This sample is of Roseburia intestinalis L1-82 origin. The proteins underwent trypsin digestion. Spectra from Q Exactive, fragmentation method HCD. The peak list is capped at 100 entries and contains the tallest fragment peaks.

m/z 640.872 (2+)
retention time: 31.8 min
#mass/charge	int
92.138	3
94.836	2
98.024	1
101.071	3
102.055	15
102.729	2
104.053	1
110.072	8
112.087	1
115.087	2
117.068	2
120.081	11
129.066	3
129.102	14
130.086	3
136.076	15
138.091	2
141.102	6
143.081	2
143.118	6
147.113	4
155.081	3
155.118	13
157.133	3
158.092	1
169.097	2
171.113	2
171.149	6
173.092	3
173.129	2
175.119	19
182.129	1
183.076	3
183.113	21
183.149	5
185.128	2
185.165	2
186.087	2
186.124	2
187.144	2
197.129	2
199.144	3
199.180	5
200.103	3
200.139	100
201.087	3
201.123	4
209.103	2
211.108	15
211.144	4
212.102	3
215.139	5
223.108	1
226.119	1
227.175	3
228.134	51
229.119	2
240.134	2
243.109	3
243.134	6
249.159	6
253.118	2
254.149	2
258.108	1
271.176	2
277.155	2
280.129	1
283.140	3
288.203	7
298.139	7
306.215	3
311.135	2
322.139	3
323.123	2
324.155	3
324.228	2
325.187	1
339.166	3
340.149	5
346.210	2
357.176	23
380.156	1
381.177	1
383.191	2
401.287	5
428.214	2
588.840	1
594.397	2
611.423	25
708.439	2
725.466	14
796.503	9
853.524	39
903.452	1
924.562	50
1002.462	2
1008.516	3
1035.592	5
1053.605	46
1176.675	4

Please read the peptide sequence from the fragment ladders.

Taking the precursor at m/z 640.872 with its charge of 2+, we get a neutral mass of 1279.729 Da.

y-ion series, C-terminus onward, starting at 19.018 (water plus a proton):
y1 175.119: +156.101 = R
y2 288.203: +113.084 = L/I
y3 401.287: +113.084 = L/I
y5 611.423: +210.136 = possibly L/I + P
y6 725.466: +114.043 = N
y7 796.503: +71.037 = A
y8 853.524: +57.021 = G
y9 924.562: +71.038 = A
y10 1053.605: +129.043 = E
Step from the final y ion to the whole peptide (MH+): 227.13 = possibly A + R, or L/I + N, or Q + V

Beginning at a proton (1.007), read the b ions from the N-terminus:
b2 228.134: +227.127 = possibly A + R, or L/I + N, or Q + V
b3 357.176: +129.042 = E
b4 428.214: +71.038 = A

Reading, N- to C-terminus: (227.127 Da)EAGAN(210.136 Da)LLR (unresolved stretches are given as masses). L stands for leucine or isoleucine, which have the same mass.

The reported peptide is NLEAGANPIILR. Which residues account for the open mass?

- NL: calculated 227.127, observed 227.127
- PI: calculated 210.137, observed 210.136
Its calculated mass is 1279.725 Da, and the precursor gives 1279.729.

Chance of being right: 99%
Assignments:
mz,ion
175.119,y(1)
288.203,y(2)
401.287,y(3)
611.423,y(5)
725.466,y(6)
796.503,y(7)
853.524,y(8)
924.562,y(9)
1053.605,y(10)
228.134,b(2)
357.176,b(3)
428.214,b(4)
158.092,y(1)-NH3
271.176,y(2)-NH3
594.397,y(5)-NH3
708.439,y(6)-NH3
1035.592,y(10)-H2O
211.108,b(2)-NH3
339.166,b(3)-H2O
340.149,b(3)-NH3
200.139,a(2)
101.071,int AG-CO
129.066,int AG
173.092,int EA-CO
183.076,int EA-H2O
183.149,int PI-CO
186.087,int AN
199.180,int II-CO
200.103,int AGA
201.087,int EA
211.144,int PI
212.102,int NP
215.139,int LE-CO
227.175,int II
243.109,int GAN
243.134,int LE
258.108,int EAG
283.140,int ANP
324.228,int PII
325.187,int NPI
102.055,E immonium
112.087,R-NH3 immonium